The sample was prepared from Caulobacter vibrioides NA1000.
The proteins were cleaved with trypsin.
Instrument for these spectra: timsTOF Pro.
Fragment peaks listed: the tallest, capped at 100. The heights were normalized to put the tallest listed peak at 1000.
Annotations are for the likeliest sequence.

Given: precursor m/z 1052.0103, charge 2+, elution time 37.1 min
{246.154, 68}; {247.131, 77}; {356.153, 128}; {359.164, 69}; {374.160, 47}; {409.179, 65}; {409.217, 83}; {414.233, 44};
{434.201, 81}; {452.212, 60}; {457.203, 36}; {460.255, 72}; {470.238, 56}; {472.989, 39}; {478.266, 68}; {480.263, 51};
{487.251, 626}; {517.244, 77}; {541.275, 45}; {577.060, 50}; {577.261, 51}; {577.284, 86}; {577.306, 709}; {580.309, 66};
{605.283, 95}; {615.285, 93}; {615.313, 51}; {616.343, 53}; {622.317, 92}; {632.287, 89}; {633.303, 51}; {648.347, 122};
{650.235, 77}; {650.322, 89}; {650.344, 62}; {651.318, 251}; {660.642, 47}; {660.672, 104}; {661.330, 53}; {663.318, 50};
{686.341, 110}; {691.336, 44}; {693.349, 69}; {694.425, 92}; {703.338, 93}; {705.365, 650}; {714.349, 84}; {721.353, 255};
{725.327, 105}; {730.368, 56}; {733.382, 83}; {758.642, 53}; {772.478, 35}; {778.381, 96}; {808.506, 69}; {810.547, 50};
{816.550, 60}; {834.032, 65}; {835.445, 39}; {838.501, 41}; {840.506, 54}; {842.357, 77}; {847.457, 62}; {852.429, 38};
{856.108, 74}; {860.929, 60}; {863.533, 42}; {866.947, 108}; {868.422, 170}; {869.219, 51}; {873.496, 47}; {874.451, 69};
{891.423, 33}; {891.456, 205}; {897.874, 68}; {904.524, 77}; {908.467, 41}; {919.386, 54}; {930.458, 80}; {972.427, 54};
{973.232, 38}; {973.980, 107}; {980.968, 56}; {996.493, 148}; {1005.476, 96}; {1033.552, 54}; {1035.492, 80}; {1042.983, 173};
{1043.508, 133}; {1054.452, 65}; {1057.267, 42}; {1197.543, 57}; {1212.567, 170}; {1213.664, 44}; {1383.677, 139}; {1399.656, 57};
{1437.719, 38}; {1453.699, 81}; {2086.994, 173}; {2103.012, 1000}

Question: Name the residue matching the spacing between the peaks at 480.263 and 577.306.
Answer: The residue mass of proline (P) is 97.053, which matches the gap of 97.043.

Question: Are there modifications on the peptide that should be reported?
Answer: Negative.

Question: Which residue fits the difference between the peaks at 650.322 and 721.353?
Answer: The gap equals 71.031 and corresponds to alanine (A), which has a residue mass of 71.037.

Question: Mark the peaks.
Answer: [(246.15, "y2"), (409.22, "y3"), (480.26, "y4"), (577.31, "y5"), (648.35, "y6"), (705.37, "y7"), (868.42, "y8"), (996.49, "y9"), (1212.57, "y11"), (663.32, "y12(2+)"), (1453.70, "y14"), (374.16, "b4"), (487.25, "b5"), (650.32, "b6"), (721.35, "b7"), (778.38, "b8"), (891.46, "b9"), (356.15, "b4-H2O"), (703.34, "b7-H2O"), (622.32, "a6"), (1043.51, "precursor-NH3(2+)"), (2103.01, "precursor")]

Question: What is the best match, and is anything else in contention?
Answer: SASQLYAGLTDQYGAPAYAR, 0.99

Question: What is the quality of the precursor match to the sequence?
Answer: Calculated m/z 1052.0107 implies an error of -0.4 ppm.

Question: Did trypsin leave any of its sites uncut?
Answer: No, none.